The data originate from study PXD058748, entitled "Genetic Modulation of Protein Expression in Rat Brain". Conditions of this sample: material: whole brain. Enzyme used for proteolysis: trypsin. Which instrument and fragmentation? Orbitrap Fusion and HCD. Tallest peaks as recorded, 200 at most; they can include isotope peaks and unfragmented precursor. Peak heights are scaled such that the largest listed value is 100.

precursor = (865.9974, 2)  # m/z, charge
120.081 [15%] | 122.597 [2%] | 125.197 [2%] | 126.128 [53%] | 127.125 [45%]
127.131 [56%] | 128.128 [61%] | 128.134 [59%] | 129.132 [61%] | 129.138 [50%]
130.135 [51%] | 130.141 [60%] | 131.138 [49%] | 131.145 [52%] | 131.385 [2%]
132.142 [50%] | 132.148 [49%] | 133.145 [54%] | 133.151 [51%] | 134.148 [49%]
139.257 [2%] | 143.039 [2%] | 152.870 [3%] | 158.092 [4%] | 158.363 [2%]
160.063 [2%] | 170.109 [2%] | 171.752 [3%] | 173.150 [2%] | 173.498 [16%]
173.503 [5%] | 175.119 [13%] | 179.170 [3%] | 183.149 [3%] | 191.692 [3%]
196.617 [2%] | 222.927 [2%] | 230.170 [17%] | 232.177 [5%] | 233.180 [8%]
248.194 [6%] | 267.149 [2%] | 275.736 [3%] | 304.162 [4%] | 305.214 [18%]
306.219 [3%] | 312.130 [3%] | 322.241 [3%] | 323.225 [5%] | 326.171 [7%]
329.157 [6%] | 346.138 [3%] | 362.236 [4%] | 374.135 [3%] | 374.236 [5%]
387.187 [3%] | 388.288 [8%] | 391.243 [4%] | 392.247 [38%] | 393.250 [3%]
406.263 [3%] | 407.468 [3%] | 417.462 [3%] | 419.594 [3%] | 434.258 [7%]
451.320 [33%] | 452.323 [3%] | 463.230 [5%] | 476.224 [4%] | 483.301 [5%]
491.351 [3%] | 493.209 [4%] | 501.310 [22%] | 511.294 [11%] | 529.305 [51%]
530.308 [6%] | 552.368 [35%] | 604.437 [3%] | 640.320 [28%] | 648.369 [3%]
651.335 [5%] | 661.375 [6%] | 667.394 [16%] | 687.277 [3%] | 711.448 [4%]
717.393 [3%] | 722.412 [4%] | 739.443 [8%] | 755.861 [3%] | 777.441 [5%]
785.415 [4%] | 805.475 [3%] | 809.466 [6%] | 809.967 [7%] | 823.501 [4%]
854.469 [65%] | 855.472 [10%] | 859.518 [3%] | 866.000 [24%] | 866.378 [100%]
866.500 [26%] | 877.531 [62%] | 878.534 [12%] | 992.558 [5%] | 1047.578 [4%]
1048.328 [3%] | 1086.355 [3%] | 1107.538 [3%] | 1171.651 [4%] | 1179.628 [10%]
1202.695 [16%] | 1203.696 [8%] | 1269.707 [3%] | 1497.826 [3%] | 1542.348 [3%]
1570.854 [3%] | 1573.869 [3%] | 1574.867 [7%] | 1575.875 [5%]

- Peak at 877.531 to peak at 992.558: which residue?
  Gap: 115.027 | Match: aspartate (D) | Residue mass: 115.027

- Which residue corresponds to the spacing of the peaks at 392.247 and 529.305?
  Here the gap is 137.058, a match for histidine (H) with its residue mass of 137.059.

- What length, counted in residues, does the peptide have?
  A total of 10 residues.

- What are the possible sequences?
    [TMTpro]-SHPLDPIDTK[TMTpro] [99%]

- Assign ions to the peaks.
  reporter ion (126.128) | reporter ion (127.125) | reporter ion (127.131) | reporter ion (128.128) | reporter ion (128.134) | reporter ion (129.132) | reporter ion (129.138) | reporter ion (130.135) | reporter ion (130.141) | reporter ion (131.138) | reporter ion (131.145) | reporter ion (132.142) | reporter ion (132.148) | reporter ion (133.145) | reporter ion (133.151) | reporter ion (134.148) | whole tag (305.214) | whole tag M+1 (306.219) | int PLD (326.171) | b1 (392.247) | b1 M+1 (393.250) | y1 (451.320) | y1 M+1 (452.323) | int HPLD (463.230) | a2 (501.310) | b2-18 (511.294) | b2 (529.305) | b2 M+1 (530.308) | y2 (552.368) | int PLDPID (651.335) | y9-18^2+ (661.375) | y3 (667.394) | a4 (711.448) | b4 (739.443) | b5 (854.469) | b5 M+1 (855.472) | y5-18 (859.518) | prec^2+ (866.000) | prec^2+ M+1 (866.500) | y5 (877.531) | y5 M+1 (878.534) | y6 (992.558) | b8 (1179.628) | y8 (1202.695) | y8 M+1 (1203.696)

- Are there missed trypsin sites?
  No.